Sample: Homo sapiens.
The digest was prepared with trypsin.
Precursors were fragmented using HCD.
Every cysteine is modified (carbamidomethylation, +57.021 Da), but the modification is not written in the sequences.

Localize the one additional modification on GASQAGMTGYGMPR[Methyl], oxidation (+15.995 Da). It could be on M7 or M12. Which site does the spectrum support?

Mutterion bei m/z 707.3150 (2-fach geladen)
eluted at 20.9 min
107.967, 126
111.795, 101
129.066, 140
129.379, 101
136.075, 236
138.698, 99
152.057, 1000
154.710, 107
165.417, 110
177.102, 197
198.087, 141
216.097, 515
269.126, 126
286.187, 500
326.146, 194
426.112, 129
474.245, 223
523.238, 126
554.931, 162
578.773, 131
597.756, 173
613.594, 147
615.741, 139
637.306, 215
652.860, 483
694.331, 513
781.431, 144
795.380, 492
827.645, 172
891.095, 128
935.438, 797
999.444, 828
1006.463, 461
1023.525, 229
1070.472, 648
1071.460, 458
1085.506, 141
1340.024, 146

It is on M7, making the peptide GASQAGM[Oxidation]TGYGMPR[Methyl]. Agreement with y4 at 474.245, y6 at 694.331 and y7 at 795.380 is found for M7 but not for M12.

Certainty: 0.99
Peak identities:
129.07 → b2
136.08 → Imm-Y
198.09 → b3-H2O
216.10 → b3
286.19 → y2
326.15 → b4-H2O
474.25 → y4
637.31 → y5
694.33 → y6
795.38 → y7
935.44 → y9-CH4SO
999.44 → y9
1070.47 → y10